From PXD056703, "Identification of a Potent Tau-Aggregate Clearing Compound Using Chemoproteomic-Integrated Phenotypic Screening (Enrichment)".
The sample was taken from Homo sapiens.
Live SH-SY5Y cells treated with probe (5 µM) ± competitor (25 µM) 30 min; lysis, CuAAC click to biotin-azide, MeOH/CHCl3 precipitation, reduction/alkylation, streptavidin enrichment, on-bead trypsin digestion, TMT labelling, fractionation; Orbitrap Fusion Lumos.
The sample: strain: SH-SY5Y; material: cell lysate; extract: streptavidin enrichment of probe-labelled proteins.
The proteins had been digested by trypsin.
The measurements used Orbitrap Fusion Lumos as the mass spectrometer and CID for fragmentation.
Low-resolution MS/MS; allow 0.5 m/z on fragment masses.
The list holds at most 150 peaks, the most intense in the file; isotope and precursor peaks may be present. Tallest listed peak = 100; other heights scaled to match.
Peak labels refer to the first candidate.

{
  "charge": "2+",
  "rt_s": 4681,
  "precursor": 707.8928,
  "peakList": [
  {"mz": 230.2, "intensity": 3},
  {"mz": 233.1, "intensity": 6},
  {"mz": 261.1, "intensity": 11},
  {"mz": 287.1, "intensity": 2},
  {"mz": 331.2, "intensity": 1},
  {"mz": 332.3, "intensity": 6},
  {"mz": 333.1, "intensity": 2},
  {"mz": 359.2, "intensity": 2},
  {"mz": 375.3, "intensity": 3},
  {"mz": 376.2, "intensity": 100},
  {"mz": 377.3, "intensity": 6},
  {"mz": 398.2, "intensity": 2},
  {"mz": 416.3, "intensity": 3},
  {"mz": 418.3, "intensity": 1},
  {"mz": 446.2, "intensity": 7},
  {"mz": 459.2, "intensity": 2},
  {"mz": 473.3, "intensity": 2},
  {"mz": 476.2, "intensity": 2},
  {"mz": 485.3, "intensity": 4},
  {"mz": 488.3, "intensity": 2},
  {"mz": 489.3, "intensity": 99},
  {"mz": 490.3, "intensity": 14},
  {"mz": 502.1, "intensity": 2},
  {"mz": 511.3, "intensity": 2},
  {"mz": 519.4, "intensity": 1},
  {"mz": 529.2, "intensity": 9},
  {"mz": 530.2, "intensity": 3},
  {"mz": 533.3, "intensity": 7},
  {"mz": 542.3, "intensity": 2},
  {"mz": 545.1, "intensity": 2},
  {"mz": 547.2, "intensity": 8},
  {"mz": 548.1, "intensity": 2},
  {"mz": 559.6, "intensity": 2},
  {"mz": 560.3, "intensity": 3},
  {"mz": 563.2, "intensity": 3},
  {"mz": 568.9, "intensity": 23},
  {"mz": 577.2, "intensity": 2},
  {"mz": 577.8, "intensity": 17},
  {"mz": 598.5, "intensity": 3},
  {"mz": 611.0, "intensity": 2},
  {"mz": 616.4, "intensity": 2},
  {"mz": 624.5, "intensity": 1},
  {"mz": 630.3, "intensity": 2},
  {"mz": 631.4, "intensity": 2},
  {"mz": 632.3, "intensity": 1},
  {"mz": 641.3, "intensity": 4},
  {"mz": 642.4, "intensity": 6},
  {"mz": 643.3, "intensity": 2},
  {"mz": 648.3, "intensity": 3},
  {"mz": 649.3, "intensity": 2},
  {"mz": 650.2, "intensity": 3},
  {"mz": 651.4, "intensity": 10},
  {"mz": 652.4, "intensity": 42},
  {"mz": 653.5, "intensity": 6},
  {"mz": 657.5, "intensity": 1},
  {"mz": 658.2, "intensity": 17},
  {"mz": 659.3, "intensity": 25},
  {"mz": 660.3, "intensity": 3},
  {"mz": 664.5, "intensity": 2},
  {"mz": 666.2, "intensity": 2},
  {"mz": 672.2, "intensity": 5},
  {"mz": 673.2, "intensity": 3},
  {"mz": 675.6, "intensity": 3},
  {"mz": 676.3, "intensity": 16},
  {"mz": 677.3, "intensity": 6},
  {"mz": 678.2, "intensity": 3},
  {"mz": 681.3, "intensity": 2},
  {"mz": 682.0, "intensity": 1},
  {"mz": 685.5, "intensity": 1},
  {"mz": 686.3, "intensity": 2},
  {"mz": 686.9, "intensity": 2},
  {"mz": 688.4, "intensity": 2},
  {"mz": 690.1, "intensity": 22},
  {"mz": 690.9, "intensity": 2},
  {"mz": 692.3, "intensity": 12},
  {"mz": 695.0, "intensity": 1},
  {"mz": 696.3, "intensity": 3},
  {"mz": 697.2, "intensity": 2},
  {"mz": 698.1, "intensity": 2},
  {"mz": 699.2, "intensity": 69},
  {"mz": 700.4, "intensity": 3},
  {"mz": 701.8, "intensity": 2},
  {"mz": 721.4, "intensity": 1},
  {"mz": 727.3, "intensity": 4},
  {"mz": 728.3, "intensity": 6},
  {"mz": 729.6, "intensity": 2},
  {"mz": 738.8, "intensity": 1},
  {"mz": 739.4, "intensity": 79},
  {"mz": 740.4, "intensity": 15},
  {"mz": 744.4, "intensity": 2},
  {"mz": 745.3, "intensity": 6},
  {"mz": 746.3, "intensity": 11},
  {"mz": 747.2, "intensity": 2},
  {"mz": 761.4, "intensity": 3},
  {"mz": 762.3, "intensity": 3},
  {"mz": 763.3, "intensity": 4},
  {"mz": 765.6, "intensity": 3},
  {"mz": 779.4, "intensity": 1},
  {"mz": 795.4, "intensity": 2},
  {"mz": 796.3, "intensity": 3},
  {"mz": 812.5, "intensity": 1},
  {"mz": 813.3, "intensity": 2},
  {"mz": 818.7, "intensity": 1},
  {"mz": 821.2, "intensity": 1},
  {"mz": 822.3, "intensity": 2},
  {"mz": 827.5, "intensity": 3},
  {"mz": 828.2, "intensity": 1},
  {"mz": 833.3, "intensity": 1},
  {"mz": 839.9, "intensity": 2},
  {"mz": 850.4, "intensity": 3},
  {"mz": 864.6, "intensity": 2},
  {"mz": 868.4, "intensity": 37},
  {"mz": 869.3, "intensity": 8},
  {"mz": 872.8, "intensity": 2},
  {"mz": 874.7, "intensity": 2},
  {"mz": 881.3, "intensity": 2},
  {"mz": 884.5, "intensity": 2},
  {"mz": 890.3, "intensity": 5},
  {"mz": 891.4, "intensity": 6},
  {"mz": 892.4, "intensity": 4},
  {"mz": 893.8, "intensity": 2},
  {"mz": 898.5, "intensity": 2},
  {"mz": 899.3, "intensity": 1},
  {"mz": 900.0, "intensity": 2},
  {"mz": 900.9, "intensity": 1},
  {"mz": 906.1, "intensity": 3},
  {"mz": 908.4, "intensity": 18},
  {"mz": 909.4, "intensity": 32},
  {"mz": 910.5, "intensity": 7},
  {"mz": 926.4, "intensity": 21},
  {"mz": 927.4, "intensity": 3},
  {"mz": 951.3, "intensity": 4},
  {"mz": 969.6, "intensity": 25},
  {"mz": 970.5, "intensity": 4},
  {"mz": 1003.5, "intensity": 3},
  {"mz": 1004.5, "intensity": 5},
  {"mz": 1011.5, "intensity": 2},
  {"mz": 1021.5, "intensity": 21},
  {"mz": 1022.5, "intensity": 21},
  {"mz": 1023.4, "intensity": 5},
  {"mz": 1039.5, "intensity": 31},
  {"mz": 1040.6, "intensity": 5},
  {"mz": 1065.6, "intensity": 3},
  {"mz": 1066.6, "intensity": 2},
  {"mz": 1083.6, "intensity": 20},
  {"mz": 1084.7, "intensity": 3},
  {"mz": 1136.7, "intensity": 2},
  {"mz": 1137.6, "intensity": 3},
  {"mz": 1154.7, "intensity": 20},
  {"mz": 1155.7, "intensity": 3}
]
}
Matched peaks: {"376.2": "y1 +K[TMT6plex]", "489.3": "y2 +L", "652.4": "y3 +Y", "739.4": "y4 +S", "868.4": "y5 +E", "969.6": "y6 +T", "1083.6": "y7 +N", "1154.7": "y8 +A", "577.8": "y8²⁺", "651.4": "y9²⁺ +F", "261.1": "b2 +IF", "332.3": "b3 +A", "446.2": "b4 +N", "547.2": "b5 +T", "676.3": "b6 +E", "763.3": "b7 +S", "926.4": "b8 +Y", "1039.5": "b9 +L", "1065.6": "y7-H2O", "1137.6": "y8-NH3", "568.9": "y8-H2O²⁺", "529.2": "b5-H2O", "658.2": "b6-H2O", "659.3": "b6-NH3", "745.3": "b7-H2O", "746.3": "b7-NH3", "908.4": "b8-H2O", "909.4": "b8-NH3", "1021.5": "b9-H2O", "1022.5": "b9-NH3", "233.1": "a2", "699.2": "p-H2O²⁺", "377.3": "y1 M+1", "490.3": "y2 M+1", "548.1": "b5 M+1", "653.5": "y3 M+1", "660.3": "b6-NH3 M+1", "677.3": "b6 M+1", "740.4": "y4 M+1", "747.2": "b7-NH3 M+1", "869.3": "y5 M+1", "910.5": "b8-NH3 M+1", "927.4": "b8 M+1", "970.5": "y6 M+1", "1023.4": "b9-NH3 M+1", "1040.6": "b9 M+1", "1084.7": "y7 M+1", "1155.7": "y8 M+1"}
Candidate peptides:
1. IFANTESYLK[TMT6plex] (prob. 99%)
PTMs: a TMT 6/10/11-plex tag on K10
Theoretical neutral mass: 1413.7707 Da
Intensity explained: 77%
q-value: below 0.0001
Protein's organism: Homo sapiens
Precursor neutral mass: 1413.771 Da
Order taken from the database: none